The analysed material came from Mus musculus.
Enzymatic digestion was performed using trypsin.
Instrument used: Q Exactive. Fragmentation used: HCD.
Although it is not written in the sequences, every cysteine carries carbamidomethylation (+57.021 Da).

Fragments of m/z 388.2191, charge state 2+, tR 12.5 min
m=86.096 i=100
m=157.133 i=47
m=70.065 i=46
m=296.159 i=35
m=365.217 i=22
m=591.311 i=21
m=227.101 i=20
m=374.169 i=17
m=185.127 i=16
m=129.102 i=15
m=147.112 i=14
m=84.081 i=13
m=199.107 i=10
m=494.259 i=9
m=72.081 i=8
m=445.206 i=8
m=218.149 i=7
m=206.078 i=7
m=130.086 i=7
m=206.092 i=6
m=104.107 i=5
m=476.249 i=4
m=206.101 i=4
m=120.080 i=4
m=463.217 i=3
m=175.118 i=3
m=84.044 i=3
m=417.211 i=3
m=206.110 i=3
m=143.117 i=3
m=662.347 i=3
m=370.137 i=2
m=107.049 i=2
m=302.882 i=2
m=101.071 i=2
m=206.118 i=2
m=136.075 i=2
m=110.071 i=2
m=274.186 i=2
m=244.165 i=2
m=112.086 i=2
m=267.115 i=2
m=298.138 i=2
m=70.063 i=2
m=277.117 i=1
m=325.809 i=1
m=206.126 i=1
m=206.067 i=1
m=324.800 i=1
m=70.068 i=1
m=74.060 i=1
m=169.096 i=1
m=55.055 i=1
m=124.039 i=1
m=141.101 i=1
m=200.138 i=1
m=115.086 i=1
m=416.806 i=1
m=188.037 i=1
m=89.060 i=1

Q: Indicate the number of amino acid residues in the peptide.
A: Its length is 7 residues.

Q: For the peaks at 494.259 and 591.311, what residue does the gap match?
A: The residue matching the gap of 97.052 is proline (P), residue mass 97.053.

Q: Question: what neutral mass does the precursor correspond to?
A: Mass (neutral) 774.424 Da, computed as (m/z − 1.00728) × 2.

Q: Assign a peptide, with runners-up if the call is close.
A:
1. LAPEFAK (99%)

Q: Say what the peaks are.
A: [(70.065, "Imm-P"), (84.044, "Imm-E-18"), (84.081, "Imm-K-17"), (86.096, "Imm-L/I"), (120.080, "Imm-F"), (129.102, "y(1)-18"), (130.086, "y(1)-17"), (141.101, "int. AP-28"), (147.112, "y(1)"), (157.133, "a(2)"), (169.096, "int. AP"), (185.127, "b(2)"), (199.107, "int. PE-28"), (200.138, "y(2)-18"), (218.149, "y(2)"), (227.101, "int. PE"), (277.117, "int. EF"), (296.159, "y(5)^2"), (298.138, "int. APE"), (365.217, "y(3)"), (374.169, "int. PEF"), (445.206, "int. APEF"), (476.249, "y(4)-18"), (494.259, "y(4)"), (591.311, "y(5)"), (662.347, "y(6)")]

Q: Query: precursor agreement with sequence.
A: Theoretical m/z 388.2211; mass error -5.1 ppm.